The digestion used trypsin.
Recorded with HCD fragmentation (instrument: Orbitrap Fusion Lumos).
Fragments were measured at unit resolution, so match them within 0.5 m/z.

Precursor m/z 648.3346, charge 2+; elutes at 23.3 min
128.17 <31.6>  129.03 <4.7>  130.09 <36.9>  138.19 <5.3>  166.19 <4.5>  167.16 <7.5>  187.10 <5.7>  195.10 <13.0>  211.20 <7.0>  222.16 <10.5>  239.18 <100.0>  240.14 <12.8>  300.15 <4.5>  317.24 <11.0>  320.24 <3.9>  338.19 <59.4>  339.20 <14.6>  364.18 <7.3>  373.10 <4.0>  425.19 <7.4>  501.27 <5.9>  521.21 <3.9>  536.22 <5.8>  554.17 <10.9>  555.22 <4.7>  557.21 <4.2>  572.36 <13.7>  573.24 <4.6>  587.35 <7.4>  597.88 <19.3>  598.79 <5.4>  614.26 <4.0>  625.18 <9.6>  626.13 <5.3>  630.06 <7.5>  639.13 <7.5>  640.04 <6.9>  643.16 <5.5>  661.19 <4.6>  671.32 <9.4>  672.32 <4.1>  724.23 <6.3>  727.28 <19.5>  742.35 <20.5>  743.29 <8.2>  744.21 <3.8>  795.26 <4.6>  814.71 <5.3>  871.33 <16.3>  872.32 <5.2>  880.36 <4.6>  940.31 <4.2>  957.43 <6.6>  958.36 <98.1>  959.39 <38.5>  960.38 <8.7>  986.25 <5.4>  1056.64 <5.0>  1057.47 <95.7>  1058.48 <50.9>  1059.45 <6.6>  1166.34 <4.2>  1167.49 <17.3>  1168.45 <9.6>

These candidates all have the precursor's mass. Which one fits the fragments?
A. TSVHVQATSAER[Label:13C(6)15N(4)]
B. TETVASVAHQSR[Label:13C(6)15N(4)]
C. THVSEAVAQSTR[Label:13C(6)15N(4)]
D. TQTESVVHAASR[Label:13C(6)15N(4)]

C, namely THVSEAVAQSTR[Label:13C(6)15N(4)]. Compare the matched b and y ions: 5 for A, 1 for B, 16 for C and 1 for D.

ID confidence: 99%
Peak labels:
  239.18 b2+
  958.36 y9+
  1057.47 y10+
  338.19 b3+
  1058.48 y10+ isotope
  959.39 y9+ isotope
  742.35 y7+
  597.88 y11++
  871.33 y8+
  572.36 y5+
  554.17 b5+
  625.18 b6+
  671.32 y6+
  743.29 y7+ isotope
  167.16 y1-H2O+
  425.19 b4+
  211.20 a2+
  501.27 y4+
  536.22 b5-H2O+
  872.32 y8+ isotope
  795.26 b8+
  573.24 y5+ isotope
  940.31 y9-H2O+
  672.32 y6+ isotope
  373.10 y3+
  320.24 b3-H2O+